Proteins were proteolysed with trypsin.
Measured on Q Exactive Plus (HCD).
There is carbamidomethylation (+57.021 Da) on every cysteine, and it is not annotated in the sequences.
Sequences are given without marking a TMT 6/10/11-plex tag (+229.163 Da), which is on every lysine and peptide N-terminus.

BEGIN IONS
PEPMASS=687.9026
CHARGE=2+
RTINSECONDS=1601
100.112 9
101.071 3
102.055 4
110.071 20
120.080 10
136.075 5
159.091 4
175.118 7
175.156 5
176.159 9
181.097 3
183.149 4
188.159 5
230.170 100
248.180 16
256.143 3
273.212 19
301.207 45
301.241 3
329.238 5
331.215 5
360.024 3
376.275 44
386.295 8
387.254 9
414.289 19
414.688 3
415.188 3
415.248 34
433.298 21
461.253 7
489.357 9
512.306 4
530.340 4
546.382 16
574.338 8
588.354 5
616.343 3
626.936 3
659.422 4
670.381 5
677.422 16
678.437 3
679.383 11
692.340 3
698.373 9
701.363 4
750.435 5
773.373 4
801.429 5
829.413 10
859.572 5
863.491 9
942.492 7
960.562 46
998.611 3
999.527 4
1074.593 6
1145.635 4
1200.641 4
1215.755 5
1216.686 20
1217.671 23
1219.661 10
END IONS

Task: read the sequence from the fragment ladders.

Precursor neutral mass is 1373.791 Da (m/z 687.9026, charge state 2+).

The y ladder begins at 19.018 (water plus a proton) and is read from the C-terminus:
y1 376.275: +357.257 = K(+229.16)
y2 433.298: +57.023 = G
y3 546.382: +113.084 = L/I
y4 677.422: +131.040 = M
y5 863.491: +186.069 = W
y6 960.562: +97.071 = P
y7 1074.593: +114.031 = N
The gap from the last y ion to the whole peptide (MH+) is 300.20, which corresponds to A with the terminal +229.16

b series, N-terminal end first, starting from the mass of a proton (1.007):
b1 301.207: +300.200 = A with the terminal +229.16
b2 415.248: +114.041 = N
b3 512.306: +97.058 = P
b4 698.373: +186.067 = W
b5 829.413: +131.040 = M
b6 942.492: +113.079 = L/I
b7 999.527: +57.035 = G
From the final b ion to the full peptide (MH+, water subtracted): 357.26 = K(+229.16)

matched_peptide = ANPWMLGK; calculated_mass = 1373.790 Da. These steps cannot tell L from I.

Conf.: very strong, 99%
Assigned peaks: 159.09 (W immonium), 230.17 (tag ion), 273.21 (a1), 301.21 (b1), 376.28 (y1), 387.25 (a2), 415.25 (b2), 433.30 (y2), 512.31 (b3), 546.38 (y3), 677.42 (y4), 679.38 (precursor-NH3(2+)), 698.37 (b4), 801.43 (a5), 829.41 (b5), 863.49 (y5), 942.49 (b6), 960.56 (y6), 999.53 (b7), 1074.59 (y7)